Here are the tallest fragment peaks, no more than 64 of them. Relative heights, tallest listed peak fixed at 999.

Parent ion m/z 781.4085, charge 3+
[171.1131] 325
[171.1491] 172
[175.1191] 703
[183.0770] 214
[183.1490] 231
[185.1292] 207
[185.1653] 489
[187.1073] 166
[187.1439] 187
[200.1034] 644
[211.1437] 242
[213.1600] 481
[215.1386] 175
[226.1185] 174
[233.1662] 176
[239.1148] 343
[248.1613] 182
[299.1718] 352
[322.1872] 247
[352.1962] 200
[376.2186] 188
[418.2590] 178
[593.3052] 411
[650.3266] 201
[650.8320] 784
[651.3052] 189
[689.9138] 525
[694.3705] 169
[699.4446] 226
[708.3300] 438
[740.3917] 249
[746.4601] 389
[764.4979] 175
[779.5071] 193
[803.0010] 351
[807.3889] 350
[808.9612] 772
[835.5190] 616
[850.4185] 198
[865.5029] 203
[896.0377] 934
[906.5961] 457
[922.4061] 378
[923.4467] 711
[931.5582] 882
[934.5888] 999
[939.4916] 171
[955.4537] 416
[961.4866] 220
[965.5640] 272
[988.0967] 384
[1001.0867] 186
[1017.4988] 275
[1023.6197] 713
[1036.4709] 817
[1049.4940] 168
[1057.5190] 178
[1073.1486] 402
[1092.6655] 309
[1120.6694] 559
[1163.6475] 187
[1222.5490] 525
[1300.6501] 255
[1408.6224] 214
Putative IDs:
  VLRPGGAIAVWWNDVDAAEFR [99%]
PTMs: none | Elemental formula: C108H160N30O29 | Theoretical neutral mass: 2341.1967 Da | Backbone bonds with an ion: 10 of 20 | Protein's organism: Frankia alni | Measured neutral mass: 2341.204 Da
Peak identities: 175.12 = y1, 322.19 = y2, 226.12 = y3 2+, 593.31 = y5, 708.33 = y6, 1036.47 = y9, 1222.55 = y10, 1408.62 = y11, 213.16 = b2, 835.52 = b9, 418.26 = b9 2+, 934.59 = b10, 1120.67 = b11, 746.46 = b8-H2O, 185.17 = a2, 1092.67 = a11, 299.17 = int GGAI

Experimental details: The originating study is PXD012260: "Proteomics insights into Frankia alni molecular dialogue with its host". This sample is of Frankia alni ACN14a origin. The sample: strain: ACN14a. Proteolysis: trypsin. MS used: Q Exactive.